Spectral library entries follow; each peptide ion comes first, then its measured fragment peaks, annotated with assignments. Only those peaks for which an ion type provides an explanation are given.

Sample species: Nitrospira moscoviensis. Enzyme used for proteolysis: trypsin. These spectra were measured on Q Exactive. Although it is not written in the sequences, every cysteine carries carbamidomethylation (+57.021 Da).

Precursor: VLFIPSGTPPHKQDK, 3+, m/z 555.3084
120.081 76 imm. F
129.101 55 y_1-H2O
147.111 14 y_1
157.096 25 internal-PS-CO
185.091 22 internal-PS
185.164 87 a_2
213.159 100 b_2
233.163 42 internal-LF-CO
261.160 18 internal-LF
343.161 28 internal-PSGT
360.227 23 b_3
596.310 34 y_11(2+)
655.349 19 y_5
849.454 68 y_7
1094.544 30 y_10
Match confidence: confident

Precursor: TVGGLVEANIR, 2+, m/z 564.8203
84.045 16 imm. E-H2O
86.097 54 imm. L/I
102.055 8 imm. E
129.102 30 internal-VG-CO
157.097 4 internal-VG
173.128 100 a_2
175.118 28 y_1
183.111 4 b_2-H2O
200.139 4 internal-NI-CO
201.123 17 b_2
228.134 7 internal-NI
473.277 10 y_4
602.326 13 y_5
701.390 11 y_6
814.465 4 y_7
871.486 5 y_8
928.518 42 y_9
Match confidence: confident